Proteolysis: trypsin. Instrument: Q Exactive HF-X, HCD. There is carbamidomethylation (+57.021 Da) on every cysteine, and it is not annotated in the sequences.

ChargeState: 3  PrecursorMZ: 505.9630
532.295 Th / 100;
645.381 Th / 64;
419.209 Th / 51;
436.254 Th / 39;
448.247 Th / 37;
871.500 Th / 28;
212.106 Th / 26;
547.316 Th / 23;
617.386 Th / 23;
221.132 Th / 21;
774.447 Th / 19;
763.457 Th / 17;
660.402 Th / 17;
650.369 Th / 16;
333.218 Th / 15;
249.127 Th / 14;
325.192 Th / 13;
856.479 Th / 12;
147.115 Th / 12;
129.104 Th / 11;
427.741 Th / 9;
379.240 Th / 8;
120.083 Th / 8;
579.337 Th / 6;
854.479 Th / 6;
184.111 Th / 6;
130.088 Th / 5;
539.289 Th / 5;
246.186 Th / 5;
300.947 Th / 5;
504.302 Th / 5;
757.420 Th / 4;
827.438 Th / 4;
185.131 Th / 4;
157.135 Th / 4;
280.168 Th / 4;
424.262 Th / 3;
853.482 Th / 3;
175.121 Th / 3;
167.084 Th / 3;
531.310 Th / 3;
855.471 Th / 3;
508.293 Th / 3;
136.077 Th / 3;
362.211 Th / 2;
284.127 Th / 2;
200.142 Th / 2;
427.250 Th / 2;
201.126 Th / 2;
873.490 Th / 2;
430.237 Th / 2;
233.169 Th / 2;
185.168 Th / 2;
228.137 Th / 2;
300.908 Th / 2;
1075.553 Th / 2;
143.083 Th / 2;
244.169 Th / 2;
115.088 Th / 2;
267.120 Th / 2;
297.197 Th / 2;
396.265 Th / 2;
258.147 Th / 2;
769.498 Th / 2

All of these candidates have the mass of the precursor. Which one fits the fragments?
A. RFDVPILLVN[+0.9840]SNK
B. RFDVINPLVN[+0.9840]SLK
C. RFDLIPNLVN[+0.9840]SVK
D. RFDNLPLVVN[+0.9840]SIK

Option C. Looking at matched b and y ions, we get 2 for A, 2 for B, 13 for C and 4 for D.

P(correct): 0.99
Labelled peaks: 120.083 F immonium; 129.104 y(1)-H2O; 130.088 y(1)-NH3; 147.115 y(1); 184.111 int PN-CO; 200.142 int NL-CO; 212.106 int PN; 228.137 int NL; 246.186 y(2); 325.192 int IPN; 333.218 y(3); 419.209 b(3); 424.262 int PNLV; 427.250 y(8)-H2O^2; 427.741 y(8)-NH3^2; 430.237 y(4)-H2O; 436.254 y(8)^2; 448.247 y(4); 504.302 a(4); 532.295 b(4); 539.289 int PNLVN[+0.9840]; 547.316 y(5); 617.386 a(5); 645.381 b(5); 660.402 y(6); 757.420 y(7)-NH3; 774.447 y(7); 853.482 y(8)-H2O; 854.479 y(8)-NH3; 856.479 b(7); 871.500 y(8)